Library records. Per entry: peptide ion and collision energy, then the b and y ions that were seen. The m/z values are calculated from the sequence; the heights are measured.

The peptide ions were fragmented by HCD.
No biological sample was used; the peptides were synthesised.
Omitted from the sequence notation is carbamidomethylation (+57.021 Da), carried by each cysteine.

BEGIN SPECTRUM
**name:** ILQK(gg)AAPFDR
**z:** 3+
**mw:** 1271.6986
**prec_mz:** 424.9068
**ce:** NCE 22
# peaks
m/z:175.119; i:4; assignment:y1
m/z:227.175; i:12; assignment:b2
m/z:267.637; i:40; assignment:y4++
m/z:290.146; i:2; assignment:y2
m/z:299.190; i:1; assignment:b4++
m/z:303.156; i:3; assignment:y5++
m/z:334.708; i:3; assignment:b5++
m/z:355.234; i:4; assignment:b3
m/z:370.227; i:6; assignment:b6++
m/z:437.214; i:8; assignment:y3
m/z:459.743; i:5; assignment:y7++
m/z:523.773; i:8; assignment:y8++
m/z:534.267; i:100; assignment:y4
m/z:580.315; i:9; assignment:y9++
m/z:597.372; i:1; assignment:b4
m/z:605.304; i:10; assignment:y5
m/z:668.409; i:7; assignment:b5
m/z:676.341; i:6; assignment:y6
m/z:739.446; i:9; assignment:b6
m/z:918.479; i:1; assignment:y7
END SPECTRUM

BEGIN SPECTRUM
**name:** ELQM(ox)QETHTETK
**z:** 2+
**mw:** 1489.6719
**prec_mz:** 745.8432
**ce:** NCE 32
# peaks
m/z:147.113; i:39; assignment:y1
m/z:248.160; i:100; assignment:y2
m/z:371.193; i:39; assignment:b3
m/z:377.203; i:29; assignment:y3
m/z:478.251; i:49; assignment:y4
m/z:560.751; i:30; assignment:y9++
m/z:615.310; i:46; assignment:y5
m/z:624.780; i:26; assignment:y10++
m/z:716.357; i:51; assignment:y6
m/z:845.400; i:57; assignment:y7
m/z:973.458; i:57; assignment:y8
m/z:1120.494; i:62; assignment:y9
m/z:1248.552; i:22; assignment:y10
END SPECTRUM

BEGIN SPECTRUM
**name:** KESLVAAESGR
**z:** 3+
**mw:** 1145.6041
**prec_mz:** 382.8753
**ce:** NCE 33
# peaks
m/z:160.090; i:2; assignment:y3++
m/z:173.092; i:15; assignment:b3++
m/z:175.119; i:19; assignment:y1
m/z:232.140; i:18; assignment:y2
m/z:258.145; i:27; assignment:b2
m/z:260.130; i:3; assignment:y5++
m/z:319.172; i:100; assignment:y3
m/z:345.177; i:5; assignment:b3
m/z:448.215; i:93; assignment:y4
m/z:458.261; i:59; assignment:b4
m/z:519.252; i:87; assignment:y5
m/z:557.329; i:39; assignment:b5
m/z:590.289; i:67; assignment:y6
m/z:628.366; i:22; assignment:b6
END SPECTRUM

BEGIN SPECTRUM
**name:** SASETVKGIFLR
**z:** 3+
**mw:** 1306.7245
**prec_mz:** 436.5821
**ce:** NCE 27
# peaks
m/z:159.076; i:23; assignment:b2
m/z:175.119; i:4; assignment:y1
m/z:246.108; i:1; assignment:b3
m/z:288.203; i:2; assignment:y2
m/z:367.240; i:7; assignment:y6++
m/z:416.774; i:3; assignment:y7++
m/z:435.271; i:9; assignment:y3
m/z:467.298; i:16; assignment:y8++
m/z:531.819; i:8; assignment:y9++
m/z:548.355; i:2; assignment:y4
m/z:575.335; i:100; assignment:y10++
m/z:605.377; i:26; assignment:y5
m/z:610.854; i:20; assignment:y11++
m/z:733.472; i:13; assignment:y6
m/z:832.540; i:4; assignment:y7
m/z:933.588; i:3; assignment:y8
END SPECTRUM

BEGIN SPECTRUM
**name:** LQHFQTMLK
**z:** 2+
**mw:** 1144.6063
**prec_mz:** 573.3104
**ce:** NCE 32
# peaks
m/z:147.113; i:35; assignment:y1
m/z:242.150; i:21; assignment:b2
m/z:260.197; i:21; assignment:y2
m/z:378.195; i:3; assignment:b6++
m/z:379.209; i:26; assignment:b3
m/z:391.237; i:7; assignment:y3
m/z:452.739; i:100; assignment:y7++
m/z:492.285; i:16; assignment:y4
m/z:500.258; i:1; assignment:b8++
m/z:516.768; i:4; assignment:y8++
m/z:526.277; i:5; assignment:b4
m/z:620.344; i:20; assignment:y5
m/z:654.336; i:5; assignment:b5
m/z:755.383; i:11; assignment:b6
m/z:767.412; i:56; assignment:y6
m/z:886.424; i:15; assignment:b7
m/z:904.471; i:74; assignment:y7
m/z:999.508; i:5; assignment:b8
END SPECTRUM

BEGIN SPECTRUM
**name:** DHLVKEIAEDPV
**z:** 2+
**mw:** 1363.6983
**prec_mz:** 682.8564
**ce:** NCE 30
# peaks
m/z:215.139; i:100; assignment:y2
m/z:253.093; i:25; assignment:b2
m/z:330.166; i:14; assignment:y3
m/z:366.177; i:22; assignment:b3
m/z:453.756; i:1; assignment:b8++
m/z:465.246; i:12; assignment:b4
m/z:518.277; i:7; assignment:b9++
m/z:575.791; i:10; assignment:b10++
m/z:593.341; i:2; assignment:b5
m/z:624.317; i:2; assignment:b11++
m/z:722.383; i:7; assignment:b6
m/z:835.467; i:7; assignment:b7
m/z:900.467; i:2; assignment:y8
m/z:906.504; i:5; assignment:b8
m/z:999.536; i:2; assignment:y9
m/z:1035.547; i:9; assignment:b9
m/z:1112.620; i:2; assignment:y10
m/z:1150.574; i:17; assignment:b10
END SPECTRUM

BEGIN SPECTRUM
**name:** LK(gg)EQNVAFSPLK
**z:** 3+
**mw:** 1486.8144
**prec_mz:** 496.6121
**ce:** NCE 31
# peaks
m/z:147.113; i:10; assignment:y1
m/z:243.140; i:2; assignment:b3++
m/z:260.197; i:5; assignment:y2
m/z:296.179; i:1; assignment:y5++
m/z:307.169; i:3; assignment:b4++
m/z:356.229; i:7; assignment:b2
m/z:357.250; i:50; assignment:y3
m/z:364.190; i:11; assignment:b5++
m/z:413.725; i:5; assignment:b6++
m/z:444.282; i:28; assignment:y4
m/z:485.272; i:5; assignment:b3
m/z:591.350; i:50; assignment:y5
m/z:613.330; i:16; assignment:b4
m/z:662.387; i:100; assignment:y6
m/z:727.373; i:44; assignment:b5
m/z:761.456; i:6; assignment:y7
m/z:826.442; i:4; assignment:b6
m/z:875.499; i:2; assignment:y8
m/z:897.479; i:1; assignment:b7
END SPECTRUM

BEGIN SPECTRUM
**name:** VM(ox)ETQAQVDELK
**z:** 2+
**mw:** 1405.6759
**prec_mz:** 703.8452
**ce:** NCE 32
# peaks
m/z:147.113; i:20; assignment:y1
m/z:247.111; i:80; assignment:b2
m/z:260.197; i:27; assignment:y2
m/z:376.154; i:29; assignment:b3
m/z:389.239; i:16; assignment:y3
m/z:477.201; i:11; assignment:b4
m/z:504.266; i:42; assignment:y4
m/z:516.272; i:3; assignment:y9++
m/z:603.335; i:34; assignment:y5
m/z:605.260; i:5; assignment:b5
m/z:654.311; i:10; assignment:y11++
m/z:676.297; i:6; assignment:b6
m/z:731.393; i:29; assignment:y6
m/z:802.430; i:67; assignment:y7
m/z:804.356; i:4; assignment:b7
m/z:903.424; i:2; assignment:b8
m/z:930.489; i:36; assignment:y8
m/z:1031.537; i:64; assignment:y9
m/z:1160.579; i:100; assignment:y10
m/z:1307.615; i:5; assignment:y11
END SPECTRUM

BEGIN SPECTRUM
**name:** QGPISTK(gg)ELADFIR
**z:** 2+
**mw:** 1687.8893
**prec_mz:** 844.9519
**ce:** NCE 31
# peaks
m/z:175.119; i:35; assignment:y1
m/z:186.087; i:6; assignment:b2
m/z:283.140; i:15; assignment:b3
m/z:288.203; i:12; assignment:y2
m/z:396.224; i:4; assignment:b4
m/z:435.271; i:56; assignment:y3
m/z:550.298; i:32; assignment:y4
m/z:553.304; i:12; assignment:y8++
m/z:603.828; i:12; assignment:y9++
m/z:621.336; i:59; assignment:y5
m/z:647.344; i:32; assignment:y10++
m/z:703.886; i:3; assignment:y11++
m/z:734.420; i:49; assignment:y6
m/z:752.412; i:54; assignment:y12++
m/z:780.923; i:13; assignment:y13++
m/z:863.462; i:70; assignment:y7
m/z:1105.600; i:47; assignment:y8
m/z:1206.648; i:57; assignment:y9
m/z:1293.680; i:100; assignment:y10
m/z:1406.764; i:8; assignment:y11
m/z:1503.817; i:6; assignment:y12
END SPECTRUM